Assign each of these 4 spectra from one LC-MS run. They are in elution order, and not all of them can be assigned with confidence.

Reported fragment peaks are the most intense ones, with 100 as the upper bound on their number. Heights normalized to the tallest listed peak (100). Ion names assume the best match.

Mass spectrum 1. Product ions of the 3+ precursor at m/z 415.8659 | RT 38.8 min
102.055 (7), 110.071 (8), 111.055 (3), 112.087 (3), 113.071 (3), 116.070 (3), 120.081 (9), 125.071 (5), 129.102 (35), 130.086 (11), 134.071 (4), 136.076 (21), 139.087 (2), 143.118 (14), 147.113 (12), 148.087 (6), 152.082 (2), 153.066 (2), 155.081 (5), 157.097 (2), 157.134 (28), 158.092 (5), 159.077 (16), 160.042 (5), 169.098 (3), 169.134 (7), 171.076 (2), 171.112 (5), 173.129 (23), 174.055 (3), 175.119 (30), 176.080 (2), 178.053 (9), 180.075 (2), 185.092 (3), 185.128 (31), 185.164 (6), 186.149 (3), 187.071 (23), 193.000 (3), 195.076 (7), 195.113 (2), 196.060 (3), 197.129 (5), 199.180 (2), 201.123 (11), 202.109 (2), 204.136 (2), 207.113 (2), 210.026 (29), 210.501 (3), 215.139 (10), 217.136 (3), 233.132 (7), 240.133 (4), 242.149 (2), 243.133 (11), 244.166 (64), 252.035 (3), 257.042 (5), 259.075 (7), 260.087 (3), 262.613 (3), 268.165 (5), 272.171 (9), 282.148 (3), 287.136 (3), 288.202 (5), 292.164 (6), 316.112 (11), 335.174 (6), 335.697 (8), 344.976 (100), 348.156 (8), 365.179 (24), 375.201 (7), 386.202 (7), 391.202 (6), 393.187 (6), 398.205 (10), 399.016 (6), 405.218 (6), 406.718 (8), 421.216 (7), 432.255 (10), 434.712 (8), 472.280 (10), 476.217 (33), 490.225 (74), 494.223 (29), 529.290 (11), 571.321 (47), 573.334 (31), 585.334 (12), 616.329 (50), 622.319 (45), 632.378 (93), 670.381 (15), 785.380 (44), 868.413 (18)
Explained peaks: -
Ranked matches: unknown

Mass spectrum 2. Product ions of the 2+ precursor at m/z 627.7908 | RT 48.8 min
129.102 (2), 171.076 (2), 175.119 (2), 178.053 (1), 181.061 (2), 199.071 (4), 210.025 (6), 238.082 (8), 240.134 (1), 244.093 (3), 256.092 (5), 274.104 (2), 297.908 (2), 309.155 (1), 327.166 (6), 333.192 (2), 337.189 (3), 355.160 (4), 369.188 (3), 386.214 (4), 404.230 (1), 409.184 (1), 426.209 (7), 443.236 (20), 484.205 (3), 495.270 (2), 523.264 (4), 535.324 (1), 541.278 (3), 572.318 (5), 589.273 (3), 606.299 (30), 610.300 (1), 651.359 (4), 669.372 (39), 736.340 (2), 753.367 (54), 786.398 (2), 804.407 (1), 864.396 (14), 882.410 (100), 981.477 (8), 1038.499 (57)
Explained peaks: -
Ranked matches: unassigned

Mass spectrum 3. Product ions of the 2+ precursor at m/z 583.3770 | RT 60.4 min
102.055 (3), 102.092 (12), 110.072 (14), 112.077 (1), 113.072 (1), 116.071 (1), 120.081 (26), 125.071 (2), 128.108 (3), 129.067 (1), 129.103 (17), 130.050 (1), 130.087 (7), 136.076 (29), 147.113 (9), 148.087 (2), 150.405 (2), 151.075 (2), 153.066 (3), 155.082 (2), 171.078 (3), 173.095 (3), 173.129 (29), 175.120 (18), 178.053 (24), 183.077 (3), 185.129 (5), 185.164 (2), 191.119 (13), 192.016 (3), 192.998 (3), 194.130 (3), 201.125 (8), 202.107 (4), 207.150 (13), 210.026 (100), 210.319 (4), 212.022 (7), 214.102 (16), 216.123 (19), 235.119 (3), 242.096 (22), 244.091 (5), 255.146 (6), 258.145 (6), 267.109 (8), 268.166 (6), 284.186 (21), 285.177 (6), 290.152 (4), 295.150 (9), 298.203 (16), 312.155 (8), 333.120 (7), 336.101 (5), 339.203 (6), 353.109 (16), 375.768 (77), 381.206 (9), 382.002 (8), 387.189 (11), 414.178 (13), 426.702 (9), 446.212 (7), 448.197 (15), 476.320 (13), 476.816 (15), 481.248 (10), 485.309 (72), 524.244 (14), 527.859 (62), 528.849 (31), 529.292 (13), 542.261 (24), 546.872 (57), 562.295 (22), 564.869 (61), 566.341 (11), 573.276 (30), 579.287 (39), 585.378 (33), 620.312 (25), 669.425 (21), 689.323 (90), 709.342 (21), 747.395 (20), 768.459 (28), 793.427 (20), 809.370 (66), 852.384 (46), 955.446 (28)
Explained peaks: -
Ranked matches: none found

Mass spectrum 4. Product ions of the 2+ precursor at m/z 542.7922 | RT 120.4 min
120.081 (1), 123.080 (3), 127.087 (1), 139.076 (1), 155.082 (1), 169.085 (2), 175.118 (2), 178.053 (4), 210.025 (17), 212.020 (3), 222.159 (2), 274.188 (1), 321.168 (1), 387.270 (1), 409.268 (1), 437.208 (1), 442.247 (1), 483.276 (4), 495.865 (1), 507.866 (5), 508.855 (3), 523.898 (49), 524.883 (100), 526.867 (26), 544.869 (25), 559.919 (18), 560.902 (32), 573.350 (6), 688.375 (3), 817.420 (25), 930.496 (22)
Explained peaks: -
Ranked matches: unknown

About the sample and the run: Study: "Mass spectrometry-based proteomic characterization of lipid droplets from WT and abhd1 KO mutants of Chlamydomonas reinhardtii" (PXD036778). Biological source: Chlamydomonas reinhardtii. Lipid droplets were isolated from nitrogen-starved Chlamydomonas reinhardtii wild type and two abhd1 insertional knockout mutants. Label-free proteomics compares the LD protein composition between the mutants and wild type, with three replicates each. Enzyme: trypsin. Instrument = Q Exactive HF.